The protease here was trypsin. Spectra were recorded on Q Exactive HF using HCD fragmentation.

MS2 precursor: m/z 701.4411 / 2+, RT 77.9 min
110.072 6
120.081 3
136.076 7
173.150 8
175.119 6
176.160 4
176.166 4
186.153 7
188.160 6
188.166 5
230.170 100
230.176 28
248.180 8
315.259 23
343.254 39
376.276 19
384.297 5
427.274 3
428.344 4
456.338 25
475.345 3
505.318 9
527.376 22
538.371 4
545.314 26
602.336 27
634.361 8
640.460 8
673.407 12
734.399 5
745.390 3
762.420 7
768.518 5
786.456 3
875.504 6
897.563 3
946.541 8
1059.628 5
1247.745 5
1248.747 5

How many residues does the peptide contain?
Residues: 8.

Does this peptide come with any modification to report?
Yes, report a TMT 6/10/11-plex tag on the N-terminus and a TMT 6/10/11-plex tag on K8.

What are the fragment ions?
230.170 (cleaved tag), 343.254 (b1), 456.338 (b2), 315.259 (a1), 527.376 (b3), 376.276 (y1), 505.318 (y2), 946.541 (y6), 640.460 (b4), 634.361 (y3), 762.420 (y4), 875.504 (y5), 1059.628 (y7), 768.518 (b5), 428.344 (a2), 897.563 (b6), 745.390 (y4-NH3)

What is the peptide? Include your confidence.
[+229.1629]-LLALQEEK[+229.1629], almost certain

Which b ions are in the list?
b1, b2, b3, b4, b5 and b6.

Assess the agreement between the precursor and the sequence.
The mass error is +2.3 ppm, as the calculated m/z is 701.4395.

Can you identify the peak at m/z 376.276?
Peak m/z 376.276 -> y1: the last residue (K), charge 1+.

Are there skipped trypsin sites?
Zero.